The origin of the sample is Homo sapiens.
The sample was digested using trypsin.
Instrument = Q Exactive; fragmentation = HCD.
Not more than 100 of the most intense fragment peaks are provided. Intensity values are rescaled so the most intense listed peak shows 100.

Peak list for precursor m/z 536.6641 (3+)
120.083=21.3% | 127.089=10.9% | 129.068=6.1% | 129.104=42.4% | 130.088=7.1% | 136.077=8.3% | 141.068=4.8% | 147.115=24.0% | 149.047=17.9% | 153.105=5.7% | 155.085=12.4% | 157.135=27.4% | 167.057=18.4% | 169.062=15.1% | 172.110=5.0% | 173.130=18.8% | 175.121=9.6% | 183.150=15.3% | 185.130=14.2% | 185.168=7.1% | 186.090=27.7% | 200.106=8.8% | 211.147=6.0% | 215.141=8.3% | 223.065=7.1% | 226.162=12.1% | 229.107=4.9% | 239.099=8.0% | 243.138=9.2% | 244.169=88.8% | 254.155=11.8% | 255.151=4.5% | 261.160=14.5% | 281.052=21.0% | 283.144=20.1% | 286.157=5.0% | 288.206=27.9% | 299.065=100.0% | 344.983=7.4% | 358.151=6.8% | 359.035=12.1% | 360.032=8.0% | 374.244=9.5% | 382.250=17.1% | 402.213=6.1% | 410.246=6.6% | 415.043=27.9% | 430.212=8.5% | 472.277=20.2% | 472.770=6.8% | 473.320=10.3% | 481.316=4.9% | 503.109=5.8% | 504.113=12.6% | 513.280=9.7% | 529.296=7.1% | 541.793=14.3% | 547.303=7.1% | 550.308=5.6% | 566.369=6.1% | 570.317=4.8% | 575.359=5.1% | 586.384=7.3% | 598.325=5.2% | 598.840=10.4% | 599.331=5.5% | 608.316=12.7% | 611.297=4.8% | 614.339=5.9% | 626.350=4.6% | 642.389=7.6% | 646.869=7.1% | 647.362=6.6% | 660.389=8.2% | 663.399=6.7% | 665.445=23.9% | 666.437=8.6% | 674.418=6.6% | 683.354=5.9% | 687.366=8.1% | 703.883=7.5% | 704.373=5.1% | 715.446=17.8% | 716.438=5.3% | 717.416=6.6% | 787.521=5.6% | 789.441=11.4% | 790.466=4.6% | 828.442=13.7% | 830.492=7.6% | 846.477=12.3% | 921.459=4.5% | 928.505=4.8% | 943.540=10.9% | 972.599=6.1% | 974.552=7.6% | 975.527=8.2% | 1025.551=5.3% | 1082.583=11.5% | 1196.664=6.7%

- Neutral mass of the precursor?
  (m/z − 1.00728) × 3 = 1606.970 Da.

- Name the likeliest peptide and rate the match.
  AIVKPGVPMEIVLNK
Certainty: almost certain

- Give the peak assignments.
  y1-H2O at 129.104, y1-NH3 at 130.088, y1 at 147.115, a2 at 157.135, b2 at 185.130, PGV internal at 254.155, y2 at 261.160, PME internal at 358.151, y3 at 374.244, VKPG internal at 382.250, y8 2+ at 472.277, y4 at 473.320, y9-NH3 2+ at 513.280, y10-NH3 2+ at 541.793, y10 2+ at 550.308, b6 at 566.369, y5 at 586.384, y11 2+ at 598.840, PGVPME internal at 611.297, b7 at 665.445, b13 2+ at 674.418, y6 at 715.446, y7 at 846.477, y8 at 943.540, y10-NH3 at 1082.583, y11 at 1196.664

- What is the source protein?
  Hypoxia up-regulated protein 1 (HYOU1, Q9Y4L1), residues 48 to 62.

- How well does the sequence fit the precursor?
  Error +13.9 ppm vs. calculated m/z 536.6566.